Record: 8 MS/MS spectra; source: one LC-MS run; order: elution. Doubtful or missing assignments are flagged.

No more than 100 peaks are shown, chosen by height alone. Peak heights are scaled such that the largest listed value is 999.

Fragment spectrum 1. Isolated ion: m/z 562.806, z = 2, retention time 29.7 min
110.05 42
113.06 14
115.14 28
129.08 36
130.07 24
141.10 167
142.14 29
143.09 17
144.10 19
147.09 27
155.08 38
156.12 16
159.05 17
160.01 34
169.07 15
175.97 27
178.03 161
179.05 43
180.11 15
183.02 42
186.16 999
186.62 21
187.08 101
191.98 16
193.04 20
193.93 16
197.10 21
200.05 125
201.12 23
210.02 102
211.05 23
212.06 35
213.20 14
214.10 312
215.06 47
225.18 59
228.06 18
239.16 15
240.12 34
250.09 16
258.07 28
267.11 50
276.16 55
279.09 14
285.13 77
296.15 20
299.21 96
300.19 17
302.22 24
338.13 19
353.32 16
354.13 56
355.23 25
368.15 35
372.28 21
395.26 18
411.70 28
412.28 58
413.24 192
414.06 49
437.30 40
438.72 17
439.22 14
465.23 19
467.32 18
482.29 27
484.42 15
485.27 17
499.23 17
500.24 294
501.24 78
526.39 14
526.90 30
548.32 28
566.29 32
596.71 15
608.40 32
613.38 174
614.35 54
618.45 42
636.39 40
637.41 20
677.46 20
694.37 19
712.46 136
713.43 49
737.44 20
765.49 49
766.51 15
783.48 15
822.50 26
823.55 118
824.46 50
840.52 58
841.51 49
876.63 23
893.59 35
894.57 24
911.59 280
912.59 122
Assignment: (cam)-GVAQVISHEK
Estimated confidence: 85%
Bond coverage: 7 of 9
Precursor neutral mass: 1123.597 Da
Fragment matches: 110.05 -> immonium H, 115.14 -> b1, 147.09 -> y1, 186.16 -> a2, 214.10 -> b2, 267.11 -> b3-H2O, 276.16 -> y2, 285.13 -> b3, 413.24 -> y3 or b4, 482.29 -> y4-H2O, 500.24 -> y4, 501.24 -> y4 iso1, 608.40 -> b6-NH3, 613.38 -> y5, 614.35 -> y5 iso1, 712.46 -> y6 or b7, 822.50 -> y7-H2O, 823.55 -> y7-NH3, 824.46 -> y7-NH3 iso1, 840.52 -> y7, 893.59 -> y8-H2O, 911.59 -> y8, 912.59 -> y8 iso1

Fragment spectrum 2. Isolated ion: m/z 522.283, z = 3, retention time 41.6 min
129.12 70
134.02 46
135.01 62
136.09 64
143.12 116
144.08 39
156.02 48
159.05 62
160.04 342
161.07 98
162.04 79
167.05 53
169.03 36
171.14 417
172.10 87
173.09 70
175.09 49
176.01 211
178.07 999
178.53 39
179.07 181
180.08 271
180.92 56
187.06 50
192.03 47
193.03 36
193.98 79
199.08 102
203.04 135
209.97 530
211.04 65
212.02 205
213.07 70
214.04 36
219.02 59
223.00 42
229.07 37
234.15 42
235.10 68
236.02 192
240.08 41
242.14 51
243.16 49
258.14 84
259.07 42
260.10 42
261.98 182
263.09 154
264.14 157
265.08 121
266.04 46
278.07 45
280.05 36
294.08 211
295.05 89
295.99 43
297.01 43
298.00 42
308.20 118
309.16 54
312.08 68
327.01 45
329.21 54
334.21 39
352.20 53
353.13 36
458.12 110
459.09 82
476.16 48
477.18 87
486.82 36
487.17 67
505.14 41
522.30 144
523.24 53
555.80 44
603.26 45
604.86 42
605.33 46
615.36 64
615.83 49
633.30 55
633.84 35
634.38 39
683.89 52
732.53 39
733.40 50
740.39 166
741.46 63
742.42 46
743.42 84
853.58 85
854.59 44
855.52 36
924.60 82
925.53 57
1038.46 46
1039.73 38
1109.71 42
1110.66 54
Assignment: VVTGVANALAH(cam)RYH
Estimated confidence: 40%
Not ruled out: VVTGVANALAHRYH(cam) (30%)
Precursor neutral mass: 1563.827 Da
Fragment matches (first sequence): 136.09 -> immonium Y, 156.02 -> y1, 160.04 -> y2++, 171.14 -> a2, 199.08 -> b2, 264.14 -> b6++, 458.12 -> y3-NH3, 604.86 -> y10++, 683.89 -> y12++, 733.40 -> y13++, 740.39 -> y5, 741.46 -> y5 iso1, 853.58 -> y6, 854.59 -> y6 iso1, 924.60 -> y7, 925.53 -> y7 iso1, 1038.46 -> y8, 1109.71 -> y9

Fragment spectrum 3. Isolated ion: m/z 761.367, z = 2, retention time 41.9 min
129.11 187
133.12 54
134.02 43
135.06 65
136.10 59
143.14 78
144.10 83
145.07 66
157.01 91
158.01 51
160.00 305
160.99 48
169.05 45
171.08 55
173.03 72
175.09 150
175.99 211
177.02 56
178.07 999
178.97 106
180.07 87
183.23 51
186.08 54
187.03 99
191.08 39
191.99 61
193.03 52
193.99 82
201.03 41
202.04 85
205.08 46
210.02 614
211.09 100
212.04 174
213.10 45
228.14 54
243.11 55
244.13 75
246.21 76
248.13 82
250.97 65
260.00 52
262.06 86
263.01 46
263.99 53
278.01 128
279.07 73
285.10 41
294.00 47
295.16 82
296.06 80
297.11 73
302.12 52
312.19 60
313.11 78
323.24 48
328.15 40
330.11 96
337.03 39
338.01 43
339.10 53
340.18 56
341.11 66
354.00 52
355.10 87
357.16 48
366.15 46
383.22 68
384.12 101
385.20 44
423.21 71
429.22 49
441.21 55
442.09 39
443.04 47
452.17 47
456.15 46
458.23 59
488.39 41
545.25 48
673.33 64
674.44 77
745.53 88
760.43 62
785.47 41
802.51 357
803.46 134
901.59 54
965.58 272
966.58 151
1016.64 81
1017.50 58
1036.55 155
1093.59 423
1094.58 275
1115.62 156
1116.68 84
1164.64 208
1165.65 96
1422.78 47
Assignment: VGSNAGAYGAEALE(cam)R
Estimated confidence: 40%
Not ruled out: VGSNAGAYGAE(cam)ALER (30%)
Precursor neutral mass: 1520.719 Da
Fragment matches (first sequence): 129.11 -> a2, 157.01 -> b2, 175.09 -> y1, 244.13 -> b3, 330.11 -> a4, 340.18 -> b4-H2O, 341.11 -> b4-NH3, 429.22 -> b5, 458.23 -> a6, 545.25 -> y4, 674.44 -> y5, 745.53 -> y6, 785.47 -> y7-NH3, 802.51 -> y7, 803.46 -> y7 iso1, 965.58 -> y8, 966.58 -> y8 iso1, 1036.55 -> y9, 1093.59 -> y10, 1094.58 -> y10 iso1, 1164.64 -> y11, 1165.65 -> y11 iso1, 1422.78 -> y14

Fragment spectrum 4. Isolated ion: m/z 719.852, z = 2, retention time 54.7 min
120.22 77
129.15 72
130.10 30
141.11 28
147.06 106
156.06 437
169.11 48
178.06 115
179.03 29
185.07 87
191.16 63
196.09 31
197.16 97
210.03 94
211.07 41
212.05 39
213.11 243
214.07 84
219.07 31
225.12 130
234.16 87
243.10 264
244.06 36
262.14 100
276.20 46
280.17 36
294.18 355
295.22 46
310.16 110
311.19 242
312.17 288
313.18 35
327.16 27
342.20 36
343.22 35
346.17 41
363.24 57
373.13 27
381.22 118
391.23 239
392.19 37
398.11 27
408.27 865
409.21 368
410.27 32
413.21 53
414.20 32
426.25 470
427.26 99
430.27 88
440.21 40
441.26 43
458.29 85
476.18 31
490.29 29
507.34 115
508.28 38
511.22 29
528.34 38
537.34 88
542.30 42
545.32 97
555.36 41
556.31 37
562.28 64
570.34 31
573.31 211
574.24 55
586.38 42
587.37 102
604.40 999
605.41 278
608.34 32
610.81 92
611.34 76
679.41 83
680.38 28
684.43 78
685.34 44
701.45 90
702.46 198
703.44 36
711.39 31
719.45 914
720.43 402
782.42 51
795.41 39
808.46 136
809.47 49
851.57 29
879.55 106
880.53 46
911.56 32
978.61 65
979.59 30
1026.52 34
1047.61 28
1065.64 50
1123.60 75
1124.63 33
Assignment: FAPPDVQAAEAVSH
Estimated confidence: 90%
Bond coverage: 8 of 13
Precursor neutral mass: 1437.689 Da
Fragment matches: 156.06 -> y1, 191.16 -> a2, 219.07 -> b2, 225.12 -> y2-H2O, 243.10 -> y2, 342.20 -> y3, 528.34 -> b5, 542.30 -> y5, 610.81 -> y12++, 684.43 -> y7, 685.34 -> y7 iso1, 795.41 -> y8-NH3, 808.46 -> b8-H2O, 879.55 -> b9-H2O, 911.56 -> y9, 1123.60 -> y11, 1124.63 -> y11 iso1

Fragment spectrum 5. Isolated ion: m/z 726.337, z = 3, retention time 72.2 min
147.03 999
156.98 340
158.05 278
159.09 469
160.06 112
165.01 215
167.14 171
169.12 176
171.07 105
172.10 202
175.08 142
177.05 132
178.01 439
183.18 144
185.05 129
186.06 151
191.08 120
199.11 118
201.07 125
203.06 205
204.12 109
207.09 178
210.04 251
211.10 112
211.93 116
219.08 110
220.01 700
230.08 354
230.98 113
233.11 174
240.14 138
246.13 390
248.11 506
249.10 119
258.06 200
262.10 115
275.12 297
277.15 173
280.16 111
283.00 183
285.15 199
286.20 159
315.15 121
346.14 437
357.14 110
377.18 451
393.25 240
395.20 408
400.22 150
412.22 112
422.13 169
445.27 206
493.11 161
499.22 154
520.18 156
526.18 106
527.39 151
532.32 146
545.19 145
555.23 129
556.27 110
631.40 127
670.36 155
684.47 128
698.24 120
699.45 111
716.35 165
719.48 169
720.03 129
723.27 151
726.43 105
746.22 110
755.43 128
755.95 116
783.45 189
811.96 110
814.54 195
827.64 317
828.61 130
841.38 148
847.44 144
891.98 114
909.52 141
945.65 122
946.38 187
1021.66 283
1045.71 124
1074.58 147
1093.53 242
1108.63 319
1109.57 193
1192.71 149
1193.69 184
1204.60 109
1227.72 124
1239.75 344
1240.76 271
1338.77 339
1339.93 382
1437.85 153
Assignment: C(cam)SFC(cam)NAVVMSH(cam)GTLYFVK
Estimated confidence: 70%
Precursor neutral mass: 2175.989 Da
Fragment matches: 147.03 -> y1, 220.01 -> a2, 230.08 -> b2-H2O, 246.13 -> y2, 248.11 -> b2, 377.18 -> b3-H2O, 393.25 -> y3, 395.20 -> b3, 555.23 -> b4, 719.48 -> y12++, 723.27 -> b6-NH3, 827.64 -> y7, 828.61 -> y7 iso1, 891.98 -> y15++, 1021.66 -> y8, 1108.63 -> y9, 1109.57 -> y9 iso1, 1239.75 -> y10, 1240.76 -> y10 iso1, 1338.77 -> y11, 1437.85 -> y12

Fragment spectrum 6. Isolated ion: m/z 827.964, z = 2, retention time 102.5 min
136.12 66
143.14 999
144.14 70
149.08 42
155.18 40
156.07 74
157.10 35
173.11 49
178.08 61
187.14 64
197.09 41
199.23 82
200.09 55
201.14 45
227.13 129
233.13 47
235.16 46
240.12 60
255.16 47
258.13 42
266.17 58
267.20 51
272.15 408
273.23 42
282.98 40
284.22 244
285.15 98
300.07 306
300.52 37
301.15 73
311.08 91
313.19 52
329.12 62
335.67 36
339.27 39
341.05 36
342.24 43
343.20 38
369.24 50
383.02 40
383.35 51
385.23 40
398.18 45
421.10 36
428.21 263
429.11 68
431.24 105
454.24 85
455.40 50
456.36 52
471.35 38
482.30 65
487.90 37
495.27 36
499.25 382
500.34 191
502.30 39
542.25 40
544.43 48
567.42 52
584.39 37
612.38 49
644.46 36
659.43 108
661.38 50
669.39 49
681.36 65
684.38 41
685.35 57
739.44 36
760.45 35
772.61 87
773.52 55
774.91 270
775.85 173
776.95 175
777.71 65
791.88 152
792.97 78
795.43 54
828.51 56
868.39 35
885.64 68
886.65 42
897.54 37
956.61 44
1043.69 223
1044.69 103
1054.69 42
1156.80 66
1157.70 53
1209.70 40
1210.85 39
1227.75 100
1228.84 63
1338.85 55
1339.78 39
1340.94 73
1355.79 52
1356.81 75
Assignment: (cam)-LEQAISALIDLFHK
Estimated confidence: 65%
Not ruled out: LE(cam)QAISALIDLFHK (5%)
Precursor neutral mass: 1653.913 Da
Fragment matches (first sequence): 143.14 -> a1, 266.17 -> y2-H2O, 272.15 -> a2, 284.22 -> y2, 300.07 -> b2, 428.21 -> b3, 429.11 -> b3 iso1, 431.24 -> y3, 471.35 -> a4, 482.30 -> b4-NH3, 499.25 -> b4, 544.43 -> y4, 584.39 -> a5, 612.38 -> b5, 659.43 -> y5, 681.36 -> b6-H2O, 772.61 -> y6, 773.52 -> y6 iso1, 885.64 -> y7, 886.65 -> y7 iso1, 956.61 -> y8, 1043.69 -> y9, 1044.69 -> y9 iso1, 1156.80 -> y10, 1157.70 -> y10 iso1, 1209.70 -> y11-H2O, 1227.75 -> y11, 1228.84 -> y11 iso1, 1338.85 -> y12-NH3, 1339.78 -> y12-NH3 iso1, 1355.79 -> y12

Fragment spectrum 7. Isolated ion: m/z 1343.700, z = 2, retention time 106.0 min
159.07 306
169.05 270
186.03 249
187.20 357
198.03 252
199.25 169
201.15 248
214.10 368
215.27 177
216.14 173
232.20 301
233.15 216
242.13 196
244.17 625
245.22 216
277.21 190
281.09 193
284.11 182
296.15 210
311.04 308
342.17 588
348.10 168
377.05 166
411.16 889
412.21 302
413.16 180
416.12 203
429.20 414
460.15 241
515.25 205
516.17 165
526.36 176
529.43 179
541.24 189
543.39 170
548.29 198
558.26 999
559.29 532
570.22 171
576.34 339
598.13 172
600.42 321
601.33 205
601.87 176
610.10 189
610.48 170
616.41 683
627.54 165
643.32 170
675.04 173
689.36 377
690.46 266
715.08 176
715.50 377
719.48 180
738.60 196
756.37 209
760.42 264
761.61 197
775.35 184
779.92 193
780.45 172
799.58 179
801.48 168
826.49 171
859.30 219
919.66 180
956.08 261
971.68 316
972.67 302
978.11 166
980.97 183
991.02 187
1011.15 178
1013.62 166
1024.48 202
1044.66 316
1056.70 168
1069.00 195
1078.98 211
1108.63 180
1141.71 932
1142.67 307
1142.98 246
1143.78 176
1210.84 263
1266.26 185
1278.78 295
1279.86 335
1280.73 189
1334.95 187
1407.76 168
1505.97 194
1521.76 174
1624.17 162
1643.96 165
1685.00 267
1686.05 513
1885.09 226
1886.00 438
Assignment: (carb)-GIQSFLLSIYNEHGIQQVGVEVGR
Estimated confidence: 90%
Bond coverage: 16 of 23
Precursor neutral mass: 2685.385 Da
Fragment matches: 186.03 -> a2, 214.10 -> b2, 232.20 -> y2, 342.17 -> b3, 411.16 -> b4-H2O, 412.21 -> b4-H2O iso1, 429.20 -> b4, 460.15 -> y4, 548.29 -> a5, 558.26 -> b5-H2O, 576.34 -> b5, 616.41 -> y6, 689.36 -> b6, 715.50 -> y7, 826.49 -> y8-NH3, 971.68 -> y9, 1141.71 -> y11, 1142.67 -> y11 iso1, 1278.78 -> y12, 1279.86 -> b11, 1280.73 -> b11 iso1, 1334.95 -> precursor-H2O++, 1407.76 -> y13, 1521.76 -> y14, 1685.00 -> y15, 1885.09 -> y17

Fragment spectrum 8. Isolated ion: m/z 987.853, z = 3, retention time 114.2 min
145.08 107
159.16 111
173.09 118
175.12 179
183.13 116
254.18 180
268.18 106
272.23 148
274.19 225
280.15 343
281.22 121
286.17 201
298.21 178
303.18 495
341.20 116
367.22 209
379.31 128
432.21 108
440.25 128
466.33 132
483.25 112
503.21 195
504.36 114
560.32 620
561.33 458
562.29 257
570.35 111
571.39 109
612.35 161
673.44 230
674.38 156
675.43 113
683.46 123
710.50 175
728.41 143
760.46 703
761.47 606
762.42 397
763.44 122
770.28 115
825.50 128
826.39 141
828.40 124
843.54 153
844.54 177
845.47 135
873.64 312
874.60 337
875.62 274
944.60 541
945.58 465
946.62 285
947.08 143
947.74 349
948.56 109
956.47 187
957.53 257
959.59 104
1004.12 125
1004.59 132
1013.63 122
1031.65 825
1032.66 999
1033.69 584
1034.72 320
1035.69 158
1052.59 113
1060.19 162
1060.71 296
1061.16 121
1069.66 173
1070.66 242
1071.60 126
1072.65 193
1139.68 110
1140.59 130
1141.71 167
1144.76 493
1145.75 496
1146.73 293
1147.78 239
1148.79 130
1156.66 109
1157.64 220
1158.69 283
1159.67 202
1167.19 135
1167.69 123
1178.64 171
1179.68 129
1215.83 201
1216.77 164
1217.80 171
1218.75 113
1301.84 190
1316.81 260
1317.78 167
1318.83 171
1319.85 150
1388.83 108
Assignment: none found
Precursor neutral mass: 2960.537 Da

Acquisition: Digestion protease: trypsin. The experiment used HCD for fragmentation. Fragment m/z values are accurate only to about 0.5.